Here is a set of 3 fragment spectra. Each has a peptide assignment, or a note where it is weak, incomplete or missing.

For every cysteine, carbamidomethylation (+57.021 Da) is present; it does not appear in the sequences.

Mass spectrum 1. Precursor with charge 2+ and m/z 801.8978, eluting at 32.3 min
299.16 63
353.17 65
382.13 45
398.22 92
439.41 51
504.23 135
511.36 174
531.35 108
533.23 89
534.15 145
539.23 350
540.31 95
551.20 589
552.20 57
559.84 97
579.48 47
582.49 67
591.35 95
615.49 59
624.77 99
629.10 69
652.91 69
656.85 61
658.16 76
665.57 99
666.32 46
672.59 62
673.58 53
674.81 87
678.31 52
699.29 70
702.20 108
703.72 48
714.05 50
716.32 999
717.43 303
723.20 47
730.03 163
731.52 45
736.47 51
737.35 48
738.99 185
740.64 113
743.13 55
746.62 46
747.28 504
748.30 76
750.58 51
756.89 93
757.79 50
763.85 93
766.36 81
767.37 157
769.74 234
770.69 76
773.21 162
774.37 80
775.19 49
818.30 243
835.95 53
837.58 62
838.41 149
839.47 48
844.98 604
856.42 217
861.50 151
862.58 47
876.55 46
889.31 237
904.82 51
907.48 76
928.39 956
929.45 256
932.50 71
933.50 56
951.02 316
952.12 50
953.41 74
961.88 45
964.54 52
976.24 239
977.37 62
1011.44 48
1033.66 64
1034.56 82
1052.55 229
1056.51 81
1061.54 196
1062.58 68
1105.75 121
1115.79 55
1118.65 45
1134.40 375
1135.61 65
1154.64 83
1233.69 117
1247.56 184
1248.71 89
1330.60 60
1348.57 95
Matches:
#1 VQAAVGTSAAPVPSD[Dehydrated]NH | about even
#2 VQAAVGTSAAPVPS[Dehydrated]DNH | less likely
The peaks do not settle the modification site.
Neutral mass: 1601.781 Da
Marked peaks for the first candidate: b_3 = 299.16; b_4-NH3 = 353.17; y_5-H2O = 533.23; y_5-NH3 = 534.15; y_11++ = 539.23; y_5 = 551.20; y_5 isotope = 552.20; y_7 = 747.28; y_7 isotope = 748.30; b_9-H2O = 767.37; y_8 = 818.30; b_10-H2O = 838.41; b_10 = 856.42; y_9 = 889.31; b_11 = 953.41; y_10 = 976.24; y_10 isotope = 977.37; b_12-H2O = 1034.56; b_12 = 1052.55; y_12 = 1134.40

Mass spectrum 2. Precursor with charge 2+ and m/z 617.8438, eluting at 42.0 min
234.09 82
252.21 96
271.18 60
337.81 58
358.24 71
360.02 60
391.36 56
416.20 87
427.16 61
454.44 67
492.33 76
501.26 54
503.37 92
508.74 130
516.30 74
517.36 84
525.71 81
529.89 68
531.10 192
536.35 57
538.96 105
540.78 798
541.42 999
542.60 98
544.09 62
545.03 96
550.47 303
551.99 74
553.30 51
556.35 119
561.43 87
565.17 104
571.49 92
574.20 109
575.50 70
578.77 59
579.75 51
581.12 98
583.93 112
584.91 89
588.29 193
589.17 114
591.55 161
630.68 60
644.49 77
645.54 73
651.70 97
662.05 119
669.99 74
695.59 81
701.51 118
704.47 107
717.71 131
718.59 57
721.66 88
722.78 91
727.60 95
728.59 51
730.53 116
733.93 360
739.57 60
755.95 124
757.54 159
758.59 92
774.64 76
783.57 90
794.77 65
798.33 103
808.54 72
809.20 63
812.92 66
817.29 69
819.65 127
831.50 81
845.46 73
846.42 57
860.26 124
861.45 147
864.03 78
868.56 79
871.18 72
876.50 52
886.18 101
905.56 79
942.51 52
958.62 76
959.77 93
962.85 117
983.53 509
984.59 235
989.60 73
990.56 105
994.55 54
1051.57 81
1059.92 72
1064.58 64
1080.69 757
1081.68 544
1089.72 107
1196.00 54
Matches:
#1 GPPPELLNGNVK | almost certain
PTMs: none
Calculated mass: 1233.6717 Da
Bonds covered: 6 of 11
Neutral mass: 1233.673 Da
Marked peaks: b_3-H2O = 234.09; b_3 = 252.21; y_10++ = 540.78; b_6 = 591.55; y_6 = 644.49; b_7 = 704.47; y_7 = 757.54; y_7 isotope = 758.59; y_8-H2O = 868.56; y_9 = 983.53; y_9 isotope = 984.59; b_10 = 989.60; y_10 = 1080.69; y_10 isotope = 1081.68

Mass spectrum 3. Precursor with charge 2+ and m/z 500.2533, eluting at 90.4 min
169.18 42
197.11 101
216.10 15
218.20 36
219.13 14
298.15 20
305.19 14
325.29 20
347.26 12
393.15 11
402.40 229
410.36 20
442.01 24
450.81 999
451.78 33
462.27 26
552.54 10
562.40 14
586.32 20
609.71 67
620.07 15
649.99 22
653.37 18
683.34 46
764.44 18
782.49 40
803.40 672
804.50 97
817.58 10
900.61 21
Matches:
#1 VPPETEEAK | almost certain
PTMs: none
Calculated mass: 998.4920 Da
Bonds covered: 4 of 8
Neutral mass: 998.492 Da
Marked peaks: a_2 = 169.18; b_2 = 197.11; y_2 = 218.20; y_3 = 347.26; y_7++ = 402.40; y_8++ = 450.81; b_6 = 653.37; b_7-H2O = 764.44; b_7 = 782.49; y_7 = 803.40; y_7 isotope = 804.50; y_8 = 900.61

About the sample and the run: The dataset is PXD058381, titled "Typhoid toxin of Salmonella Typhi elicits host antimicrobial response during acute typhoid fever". Taxon: Homo sapiens. Plasma immunodepleted of 14 abundant proteins (MARS-14), acetone precipitated, S-Trap trypsin digestion; nanoLC (125 min gradient, C18) on Orbitrap Elite, label-free quantification with MaxQuant. Experimental condition: material: blood plasma, immunodepleted of 14 abundant proteins. The proteins were cleaved with trypsin. Peptides were fragmented with CID and the spectra were recorded on LTQ Orbitrap Elite. The fragment scans are low resolution (about ±0.5 m/z).